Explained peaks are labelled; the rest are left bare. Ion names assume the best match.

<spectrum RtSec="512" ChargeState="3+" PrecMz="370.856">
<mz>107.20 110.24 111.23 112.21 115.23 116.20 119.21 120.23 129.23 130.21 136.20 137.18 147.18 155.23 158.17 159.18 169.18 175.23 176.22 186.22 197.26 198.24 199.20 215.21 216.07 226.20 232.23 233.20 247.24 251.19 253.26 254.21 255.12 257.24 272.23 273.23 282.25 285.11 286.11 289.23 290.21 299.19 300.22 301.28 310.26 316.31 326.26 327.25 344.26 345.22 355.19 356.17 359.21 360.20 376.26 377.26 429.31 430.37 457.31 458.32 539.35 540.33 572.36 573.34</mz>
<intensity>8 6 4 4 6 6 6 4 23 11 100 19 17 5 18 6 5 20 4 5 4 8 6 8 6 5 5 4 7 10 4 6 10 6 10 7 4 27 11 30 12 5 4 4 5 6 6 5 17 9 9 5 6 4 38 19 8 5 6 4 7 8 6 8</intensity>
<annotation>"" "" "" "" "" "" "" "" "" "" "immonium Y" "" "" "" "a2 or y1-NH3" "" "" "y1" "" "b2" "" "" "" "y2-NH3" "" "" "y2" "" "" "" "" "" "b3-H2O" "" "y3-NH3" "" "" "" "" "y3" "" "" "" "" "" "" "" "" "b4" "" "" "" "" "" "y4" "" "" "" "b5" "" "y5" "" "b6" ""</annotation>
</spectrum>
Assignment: KGSAIDYSGGR (prob. 0.99)
Modified residues: none
Elemental formula: C46H75N15O17
Calculated mass: 1109.5465 Da
Share of listed intensity explained: 42%
Bond coverage: 8 of 10
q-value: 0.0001
Protein's organism: Apis mellifera
Precursor neutral mass: 1109.546 Da

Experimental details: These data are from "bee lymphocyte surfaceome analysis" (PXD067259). The sample was prepared from Apis mellifera. The sample: material: hemocytes; extract: cell-surface tryptic shaving peptides. Proteins were proteolysed with trypsin. The fragmentation method was HCD, and the measurements were made on Orbitrap Exploris 240. Expect fragment mass errors of up to 0.5 m/z.